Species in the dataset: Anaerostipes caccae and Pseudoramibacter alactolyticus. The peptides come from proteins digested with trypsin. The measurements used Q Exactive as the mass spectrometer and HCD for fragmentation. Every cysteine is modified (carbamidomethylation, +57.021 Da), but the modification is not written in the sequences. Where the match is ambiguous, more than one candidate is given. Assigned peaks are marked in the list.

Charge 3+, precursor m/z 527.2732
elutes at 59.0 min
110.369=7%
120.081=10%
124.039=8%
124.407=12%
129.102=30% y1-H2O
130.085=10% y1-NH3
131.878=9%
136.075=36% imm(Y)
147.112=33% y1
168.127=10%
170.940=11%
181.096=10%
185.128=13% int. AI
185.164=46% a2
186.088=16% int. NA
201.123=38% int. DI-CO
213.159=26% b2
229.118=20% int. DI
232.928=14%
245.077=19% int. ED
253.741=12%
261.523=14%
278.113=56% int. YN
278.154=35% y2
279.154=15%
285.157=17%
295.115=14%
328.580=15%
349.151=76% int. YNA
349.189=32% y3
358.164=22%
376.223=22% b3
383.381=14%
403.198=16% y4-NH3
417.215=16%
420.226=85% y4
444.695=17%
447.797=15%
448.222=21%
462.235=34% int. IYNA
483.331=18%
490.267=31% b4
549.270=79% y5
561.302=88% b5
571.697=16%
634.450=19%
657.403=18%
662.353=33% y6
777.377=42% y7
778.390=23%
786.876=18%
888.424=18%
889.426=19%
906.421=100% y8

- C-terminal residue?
  The residue is lysine (K).

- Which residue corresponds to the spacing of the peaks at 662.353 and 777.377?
  Spacing 115.024 -> aspartate (D), residue mass 115.027.

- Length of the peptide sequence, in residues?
  14 amino acid residues.

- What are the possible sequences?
  VIYNAIEDIEAAMK
ID confidence: very high
Alternative assignments: none close

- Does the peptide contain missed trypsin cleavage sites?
  No, none.

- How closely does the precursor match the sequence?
  Since the calculated m/z is 527.2727, the error works out to +0.9 ppm.

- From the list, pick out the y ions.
  y1, y2, y3, y4, y5, y6, y7 and y8.